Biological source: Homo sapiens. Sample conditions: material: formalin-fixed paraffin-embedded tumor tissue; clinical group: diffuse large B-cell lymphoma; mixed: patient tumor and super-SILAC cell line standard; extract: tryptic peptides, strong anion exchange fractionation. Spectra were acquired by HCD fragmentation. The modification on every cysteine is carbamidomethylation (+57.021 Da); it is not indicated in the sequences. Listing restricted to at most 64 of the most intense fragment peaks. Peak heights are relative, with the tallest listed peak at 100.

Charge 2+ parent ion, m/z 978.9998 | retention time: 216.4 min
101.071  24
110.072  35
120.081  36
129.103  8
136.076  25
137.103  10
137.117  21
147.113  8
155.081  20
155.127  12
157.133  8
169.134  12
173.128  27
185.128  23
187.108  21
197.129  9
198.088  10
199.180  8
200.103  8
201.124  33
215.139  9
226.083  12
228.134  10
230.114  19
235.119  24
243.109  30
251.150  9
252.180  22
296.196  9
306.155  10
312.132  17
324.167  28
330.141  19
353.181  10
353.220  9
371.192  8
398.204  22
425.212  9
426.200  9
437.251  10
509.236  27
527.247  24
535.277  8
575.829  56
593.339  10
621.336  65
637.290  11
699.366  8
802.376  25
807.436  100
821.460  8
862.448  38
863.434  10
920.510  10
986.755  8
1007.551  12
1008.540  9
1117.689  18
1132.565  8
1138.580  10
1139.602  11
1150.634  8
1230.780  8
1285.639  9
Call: QNSLTQFMSIPSSVIHPA
Probability: 99%
Also possible: none in contention
Elemental formula: C86H137N23O27S
Theoretical neutral mass: 1955.9775 Da
Cleavages seen: 7 of 17
Observed mass: 1955.985 Da
Order taken from the database: Q1-N2, L4-M8, S9-I10, P11-V14, P17-A18
What each peak is:
101.071 a1
110.072 H immonium
120.081 F immonium
187.108 y2
226.083 b2-17
243.109 b2
306.155 y3-18
312.132 b3-18
324.167 y3
330.141 b3
371.192 internal PSSV
425.212 b4-18
426.200 b4-17
437.251 y4
527.247 b5-17
621.336 internal PSSVIH
802.376 b7-17
807.436 y8
1007.551 y10